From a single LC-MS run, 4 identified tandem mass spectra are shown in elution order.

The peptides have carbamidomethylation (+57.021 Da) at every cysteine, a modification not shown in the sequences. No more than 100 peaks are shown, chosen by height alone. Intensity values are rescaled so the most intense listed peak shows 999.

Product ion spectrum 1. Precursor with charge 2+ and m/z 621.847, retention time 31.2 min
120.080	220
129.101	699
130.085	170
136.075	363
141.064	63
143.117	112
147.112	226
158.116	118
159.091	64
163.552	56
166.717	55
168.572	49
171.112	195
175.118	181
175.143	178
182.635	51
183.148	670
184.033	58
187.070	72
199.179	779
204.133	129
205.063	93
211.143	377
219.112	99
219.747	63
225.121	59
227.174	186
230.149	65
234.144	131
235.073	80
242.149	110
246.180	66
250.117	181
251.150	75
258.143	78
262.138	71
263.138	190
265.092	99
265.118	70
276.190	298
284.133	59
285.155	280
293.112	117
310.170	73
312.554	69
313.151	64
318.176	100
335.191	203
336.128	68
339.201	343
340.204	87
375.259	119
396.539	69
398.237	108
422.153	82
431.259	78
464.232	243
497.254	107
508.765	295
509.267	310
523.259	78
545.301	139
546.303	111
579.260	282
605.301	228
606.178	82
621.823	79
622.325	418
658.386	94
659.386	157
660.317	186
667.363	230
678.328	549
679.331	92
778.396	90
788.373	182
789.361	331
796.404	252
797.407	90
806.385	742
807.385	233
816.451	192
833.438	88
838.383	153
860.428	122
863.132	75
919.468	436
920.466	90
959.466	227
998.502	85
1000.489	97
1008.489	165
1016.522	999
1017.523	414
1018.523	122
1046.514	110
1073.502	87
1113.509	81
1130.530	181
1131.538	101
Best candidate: IIPLQVDETSK (99%)
Intensity explained: 46%; Bonds covered: 9 of 10; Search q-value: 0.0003; Protein: Heavy metal efflux pump, CzcA family (Fjoh_4462, A5FBE9); Neutral mass: 1241.679 Da; Order not shown by the fragments: none
Peak assignments: 1016.522 -> y9, 199.179 -> a2, 806.385 -> y7, 129.101 -> y1-H2O, 678.328 -> y6, 919.468 -> y8, 1017.523 -> y9 isotope, 339.201 -> PLQ internal, 789.361 -> y7-NH3, 509.267 -> y9 2+ isotope, 508.765 -> y9 2+, 579.260 -> y5, 464.232 -> y4, 807.385 -> y7 isotope, 147.112 -> y1, 335.191 -> y3, 660.317 -> y6-H2O, 227.174 -> b2, 788.373 -> y7-H2O, 130.085 -> y1-NH3, 234.144 -> y2, 1018.523 -> y9 2nd isotope, 679.331 -> y6 isotope, 920.466 -> y8 isotope, 340.204 -> PLQ internal isotope, 998.502 -> y9-H2O

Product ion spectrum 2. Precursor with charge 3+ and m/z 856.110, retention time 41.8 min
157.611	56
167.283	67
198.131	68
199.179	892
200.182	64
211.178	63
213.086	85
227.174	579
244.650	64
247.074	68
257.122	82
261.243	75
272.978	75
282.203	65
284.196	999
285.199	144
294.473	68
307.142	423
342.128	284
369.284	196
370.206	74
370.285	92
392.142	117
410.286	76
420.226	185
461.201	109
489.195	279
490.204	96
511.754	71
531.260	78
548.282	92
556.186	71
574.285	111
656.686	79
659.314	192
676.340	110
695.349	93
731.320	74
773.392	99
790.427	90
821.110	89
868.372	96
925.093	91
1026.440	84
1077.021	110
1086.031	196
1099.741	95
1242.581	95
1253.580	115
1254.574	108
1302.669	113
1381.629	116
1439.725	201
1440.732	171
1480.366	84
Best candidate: ILGIPDEFIEHGTVQQLQQLCK (90%)
Intensity explained: 64%; Bonds covered: 8 of 21; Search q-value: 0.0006; Protein: 1-deoxy-D-xylulose-5-phosphate synthase (dxs, A5FJQ7); Neutral mass: 2565.308 Da; Order not shown by the fragments: I4-E10, G12-L17, C21-K22
Peak assignments: 284.196 -> b3, 199.179 -> a2, 227.174 -> b2, 307.142 -> y2, 342.128 -> PDE internal, 489.195 -> PDEF internal, 1439.725 -> y12, 659.314 -> y5-NH3, 420.226 -> y3, 1440.732 -> y12 isotope, 285.199 -> b3 isotope, 392.142 -> DEF internal, 1302.669 -> y11, 1077.021 -> y18-NH3 2+, 676.340 -> y5, 548.282 -> y4, 213.086 -> PD internal, 257.122 -> QQ internal, 531.260 -> y4-NH3, 370.206 -> QQL internal, 731.320 -> PDEFIE internal, 200.182 -> a2 isotope

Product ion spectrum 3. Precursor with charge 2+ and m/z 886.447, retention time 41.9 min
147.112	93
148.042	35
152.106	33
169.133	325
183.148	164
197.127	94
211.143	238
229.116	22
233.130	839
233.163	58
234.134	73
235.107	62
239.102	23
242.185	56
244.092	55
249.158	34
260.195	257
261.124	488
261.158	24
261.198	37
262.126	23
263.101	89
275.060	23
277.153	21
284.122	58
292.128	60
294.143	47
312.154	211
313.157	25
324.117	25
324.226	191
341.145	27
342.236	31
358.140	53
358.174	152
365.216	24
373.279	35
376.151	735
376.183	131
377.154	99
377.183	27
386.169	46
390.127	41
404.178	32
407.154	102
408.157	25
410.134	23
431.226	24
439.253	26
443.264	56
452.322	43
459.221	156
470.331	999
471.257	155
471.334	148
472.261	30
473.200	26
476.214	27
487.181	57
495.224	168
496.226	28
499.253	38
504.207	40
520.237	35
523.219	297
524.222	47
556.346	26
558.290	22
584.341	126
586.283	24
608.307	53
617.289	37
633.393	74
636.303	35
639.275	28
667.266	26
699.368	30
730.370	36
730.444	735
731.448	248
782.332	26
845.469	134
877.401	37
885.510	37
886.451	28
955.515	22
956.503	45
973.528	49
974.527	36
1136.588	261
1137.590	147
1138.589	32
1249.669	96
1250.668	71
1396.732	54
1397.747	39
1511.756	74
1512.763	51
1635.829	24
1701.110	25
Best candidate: M(+15.99)IDFIYQDPYPILK (99%)
Intensity explained: 87%; Bonds covered: 12 of 13; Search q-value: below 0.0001; Protein: Fumarate hydratase class I (Fjoh_0881, A5FLK6); Neutral mass: 1770.879 Da; Order not shown by the fragments: M1-I2
Peak assignments: 470.331 -> y4, 233.130 -> a2, 376.151 -> b3, 730.444 -> y6, 261.124 -> b2, 523.219 -> b4, 1136.588 -> y9, 260.195 -> y2, 731.448 -> y6 isotope, 211.143 -> PI internal, 312.154 -> b3-CH4SO, 324.226 -> PIL internal, 495.224 -> a4, 183.148 -> PI-CO internal, 459.221 -> b4-CH4SO, 471.257 -> PYPI internal, 358.174 -> PYP internal, 471.334 -> y4 isotope, 1137.590 -> y9 isotope, 845.469 -> y7, 376.183 -> IDF internal, 584.341 -> PYPIL internal, 407.154 -> YQD internal, 377.154 -> b3 isotope, 1249.669 -> y10, 197.127 -> b2-CH4SO, 147.112 -> y1, 263.101 -> DF internal, 1511.756 -> y12, 633.393 -> y5, 234.134 -> a2 isotope, 1250.668 -> y10 isotope, 235.107 -> DF-CO internal, 292.128 -> YQ internal, 233.163 -> FI-CO internal, 242.185 -> y2-H2O, 244.092 -> QD internal, 1396.732 -> y11, 358.140 -> b3-H2O, 608.307 -> a5, 1512.763 -> y12 isotope, 973.528 -> y8, 524.222 -> b4 isotope, 956.503 -> y8-NH3, 452.322 -> y4-H2O, 504.207 -> YQDP internal, 1397.747 -> y11 isotope, 261.198 -> y2 isotope, 974.527 -> y8 isotope, 636.303 -> b5, 373.279 -> y3, 520.237 -> IYQD internal, 249.158 -> IY-CO internal, 1138.589 -> y9 2nd isotope, 472.261 -> PYPI internal isotope, 496.226 -> a4 isotope, 886.451 -> precursor 2+, 377.183 -> IDF internal isotope, 341.145 -> QDP internal, 473.200 -> DPYP internal, 313.157 -> b3-CH4SO isotope, 408.157 -> YQD internal isotope, 261.158 -> FI internal, 262.126 -> b2 isotope, 955.515 -> y8-H2O, 229.116 -> ID internal, 277.153 -> IY internal

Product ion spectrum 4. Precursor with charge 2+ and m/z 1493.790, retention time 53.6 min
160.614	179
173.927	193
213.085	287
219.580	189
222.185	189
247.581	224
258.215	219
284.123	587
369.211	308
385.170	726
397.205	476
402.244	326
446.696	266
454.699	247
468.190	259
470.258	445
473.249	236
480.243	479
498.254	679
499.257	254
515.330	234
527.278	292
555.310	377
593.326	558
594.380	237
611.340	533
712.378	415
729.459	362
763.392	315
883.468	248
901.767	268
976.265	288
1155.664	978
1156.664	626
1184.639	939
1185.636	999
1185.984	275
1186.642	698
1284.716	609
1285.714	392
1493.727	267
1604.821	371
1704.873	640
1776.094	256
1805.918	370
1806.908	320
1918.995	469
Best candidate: TPDAILTSVGILTTGFDEPTVETIILNR (90%)
Intensity explained: 56%; Bonds covered: 12 of 27; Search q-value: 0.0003; Protein: Type III restriction enzyme, res subunit (Fjoh_2849, A5FG06); Neutral mass: 2985.565 Da; Order not shown by the fragments: T1-A4, S8-I11, T14-D17, P19-E22, T23-I24, L26-R28
Peak assignments: 1155.664 -> y10, 385.170 -> b4, 498.254 -> b5, 1704.873 -> y15, 1156.664 -> y10 isotope, 1284.716 -> y11, 284.123 -> PDA internal, 593.326 -> b6-H2O, 611.340 -> b6, 480.243 -> b5-H2O, 397.205 -> PDAI internal, 1918.995 -> y17, 470.258 -> a5, 712.378 -> b7, 1285.714 -> y11 isotope, 1805.918 -> y16, 729.459 -> y6, 402.244 -> y3, 1806.908 -> y16 isotope, 213.085 -> PD internal, 499.257 -> b5 isotope, 515.330 -> y4

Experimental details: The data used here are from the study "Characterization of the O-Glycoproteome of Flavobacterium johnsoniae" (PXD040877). The material is from Flavobacterium johnsoniae UW101. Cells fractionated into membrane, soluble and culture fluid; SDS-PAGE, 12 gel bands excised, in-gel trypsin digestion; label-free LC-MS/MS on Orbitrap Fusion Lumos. Sample details: strain: UW101; material: soluble fraction; extract: SDS-PAGE gel bands, trypsin digest. Proteolysis: trypsin. The data come from Orbitrap Fusion Lumos.